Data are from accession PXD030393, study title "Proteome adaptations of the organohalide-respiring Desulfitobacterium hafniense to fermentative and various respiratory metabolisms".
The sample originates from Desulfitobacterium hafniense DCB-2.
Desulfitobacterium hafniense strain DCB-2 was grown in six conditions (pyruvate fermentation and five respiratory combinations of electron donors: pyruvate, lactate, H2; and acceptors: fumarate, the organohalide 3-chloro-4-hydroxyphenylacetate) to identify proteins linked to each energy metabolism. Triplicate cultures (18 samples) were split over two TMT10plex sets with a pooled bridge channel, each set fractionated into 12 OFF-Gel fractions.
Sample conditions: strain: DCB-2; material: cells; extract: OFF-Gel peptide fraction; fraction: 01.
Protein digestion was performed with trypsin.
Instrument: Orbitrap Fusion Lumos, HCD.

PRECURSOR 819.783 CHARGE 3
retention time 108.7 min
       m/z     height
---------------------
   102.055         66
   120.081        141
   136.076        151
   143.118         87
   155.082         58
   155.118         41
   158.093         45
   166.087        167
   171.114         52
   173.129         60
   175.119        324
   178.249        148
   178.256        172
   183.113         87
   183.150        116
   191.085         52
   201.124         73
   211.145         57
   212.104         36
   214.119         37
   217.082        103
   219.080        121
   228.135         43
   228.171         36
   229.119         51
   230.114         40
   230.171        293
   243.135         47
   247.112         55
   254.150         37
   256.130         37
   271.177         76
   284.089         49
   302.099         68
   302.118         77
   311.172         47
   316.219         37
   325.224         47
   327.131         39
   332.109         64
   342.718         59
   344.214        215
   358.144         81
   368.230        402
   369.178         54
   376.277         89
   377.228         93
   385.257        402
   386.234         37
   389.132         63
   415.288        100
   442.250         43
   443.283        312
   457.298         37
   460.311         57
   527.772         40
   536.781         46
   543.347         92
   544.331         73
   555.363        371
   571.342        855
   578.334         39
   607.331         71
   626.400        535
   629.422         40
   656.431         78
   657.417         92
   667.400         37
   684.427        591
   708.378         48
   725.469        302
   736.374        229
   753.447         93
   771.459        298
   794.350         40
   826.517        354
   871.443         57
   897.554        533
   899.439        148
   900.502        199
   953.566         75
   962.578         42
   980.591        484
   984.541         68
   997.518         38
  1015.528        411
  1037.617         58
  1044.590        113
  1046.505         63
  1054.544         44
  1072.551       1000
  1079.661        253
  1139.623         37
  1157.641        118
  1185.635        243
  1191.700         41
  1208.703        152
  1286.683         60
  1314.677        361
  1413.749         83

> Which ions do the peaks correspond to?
[(175.12, "y1 +R"), (385.26, "y3 +PL"), (555.36, "y5 +GL"), (626.40, "y6 +A"), (725.47, "y7 +V"), (826.52, "y8 +T"), (897.55, "y9 +A"), (1044.59, "y10 +M[Oxidation]"), (344.21, "b1 +[TMT6plex]-N"), (443.28, "b2 +V"), (571.34, "b3 +Q"), (684.43, "b4 +L"), (771.46, "b5 +S"), (900.50, "b6 +E"), (1015.53, "b7 +D"), (1072.55, "b8 +G"), (1185.64, "b9 +L"), (1314.68, "b10 +E"), (1413.75, "b11 +V"), (158.09, "y1-NH3"), (271.18, "y2-NH3"), (368.23, "y3-NH3"), (980.59, "y10-CH4SO"), (1079.66, "y11-CH4SO"), (1208.70, "y12-CH4SO"), (667.40, "b4-NH3"), (753.45, "b5-H2O"), (997.52, "b7-H2O"), (1054.54, "b8-H2O"), (316.22, "a1"), (415.29, "a2"), (543.35, "a3"), (656.43, "a4"), (1157.64, "a9"), (1286.68, "a10"), (143.12, "int. GL-CO"), (171.11, "int. GL"), (173.13, "int. LS-CO"), (183.11, "int. LS-H2O"), (183.15, "int. LP-CO"), (191.09, "int. M[Oxidation]A-CO"), (201.12, "int. LS"), (211.15, "int. LP"), (217.08, "int. SE"), (219.08, "int. M[Oxidation]A"), (228.14, "int. VQ"), (229.12, "int. EV"), (243.14, "int. LE"), (247.11, "int. VM[Oxidation]"), (284.09, "int. EDG-H2O"), (302.10, "int. EDG"), (332.11, "int. SED"), (389.13, "int. SEDG"), (102.06, "imm(E)"), (230.17, "whole tag")]

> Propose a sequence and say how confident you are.
[TMT6plex]-NVQLSEDGLEVM[Oxidation]ATVAGLPLR, almost certain